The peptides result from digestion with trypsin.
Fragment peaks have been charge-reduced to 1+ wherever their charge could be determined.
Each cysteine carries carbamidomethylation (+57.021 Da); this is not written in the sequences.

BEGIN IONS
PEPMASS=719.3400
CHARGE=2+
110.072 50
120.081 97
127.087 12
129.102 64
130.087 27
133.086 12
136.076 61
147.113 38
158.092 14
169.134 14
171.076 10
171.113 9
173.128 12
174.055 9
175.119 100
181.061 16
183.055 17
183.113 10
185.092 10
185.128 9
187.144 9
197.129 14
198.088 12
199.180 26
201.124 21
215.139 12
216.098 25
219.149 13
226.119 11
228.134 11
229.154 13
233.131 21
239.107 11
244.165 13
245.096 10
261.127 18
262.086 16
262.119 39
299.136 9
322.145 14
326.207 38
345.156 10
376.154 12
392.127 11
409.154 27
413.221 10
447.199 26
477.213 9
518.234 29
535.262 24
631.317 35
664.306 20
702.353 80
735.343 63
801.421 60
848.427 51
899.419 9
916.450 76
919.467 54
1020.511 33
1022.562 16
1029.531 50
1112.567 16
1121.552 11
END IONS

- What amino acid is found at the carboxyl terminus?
  R, that is, arginine.

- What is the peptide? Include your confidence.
  1. FNM(ox)LDVALNNDR (0.99)

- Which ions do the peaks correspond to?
  120.08 -> imm F, 158.09 -> y(1)-17, 175.12 -> y(1), 262.12 -> b(2), 345.16 -> b(3)-64, 376.15 -> internal M(ox)LD, 392.13 -> b(3)-17, 409.15 -> b(3), 518.23 -> y(4), 631.32 -> y(5), 702.35 -> y(6), 801.42 -> y(7), 899.42 -> y(8)-17, 916.45 -> y(8), 1029.53 -> y(9), 1112.57 -> y(10)-64

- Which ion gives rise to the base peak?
  Ion: y(1). m/z: 175.119. Corresponds to the last residue (R), charge 1+.

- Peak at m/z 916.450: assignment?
  The ion observed at m/z 916.450 is y(8). It represents the last 8 residues (DVALNNDR), charge 1+.